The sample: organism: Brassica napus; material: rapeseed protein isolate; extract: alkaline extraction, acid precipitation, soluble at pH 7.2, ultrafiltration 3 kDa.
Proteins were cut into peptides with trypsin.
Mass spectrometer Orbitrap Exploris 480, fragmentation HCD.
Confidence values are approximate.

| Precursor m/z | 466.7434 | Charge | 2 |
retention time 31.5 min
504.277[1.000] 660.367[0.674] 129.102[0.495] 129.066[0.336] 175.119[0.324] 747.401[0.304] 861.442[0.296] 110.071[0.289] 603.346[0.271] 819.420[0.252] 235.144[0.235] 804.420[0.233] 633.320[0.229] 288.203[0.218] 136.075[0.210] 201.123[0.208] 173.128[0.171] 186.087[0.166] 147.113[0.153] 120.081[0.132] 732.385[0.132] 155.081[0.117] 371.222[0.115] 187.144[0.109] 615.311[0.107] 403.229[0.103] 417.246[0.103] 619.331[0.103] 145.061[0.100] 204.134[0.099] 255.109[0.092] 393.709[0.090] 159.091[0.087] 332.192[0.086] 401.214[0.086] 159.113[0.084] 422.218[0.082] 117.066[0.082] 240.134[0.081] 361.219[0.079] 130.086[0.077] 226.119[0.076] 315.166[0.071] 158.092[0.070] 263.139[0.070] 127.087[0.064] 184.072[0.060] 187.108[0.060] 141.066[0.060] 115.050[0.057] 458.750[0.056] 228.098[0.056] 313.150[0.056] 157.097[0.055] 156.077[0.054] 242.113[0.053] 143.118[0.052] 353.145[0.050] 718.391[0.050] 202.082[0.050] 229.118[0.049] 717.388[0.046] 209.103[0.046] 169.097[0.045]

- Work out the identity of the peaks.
  y1 +R = 175.119, y2 +I = 288.203, y3 +E = 417.246, y4 +S = 504.277, y5 +V = 603.346, y6 +G = 660.367, y7 +S = 747.401, y8 +G = 804.420, y9 +G = 861.442, b2 +AG = 129.066, b3 +G = 186.087, y8-H2O²⁺ = 393.709, y9-H2O²⁺ = 422.218, b4-H2O = 255.109, a3 = 158.092, GG internal = 115.050, GS-CO internal = 117.066, GV-CO internal = 129.102, GS internal = 145.061, GV internal = 157.097, VS-CO internal = 159.113, VS-H2O internal = 169.097, GGS-H2O internal = 184.072, VS internal = 187.108, GGS internal = 202.082

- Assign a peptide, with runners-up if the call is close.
  AGGSGVSEIR [very high, 99%]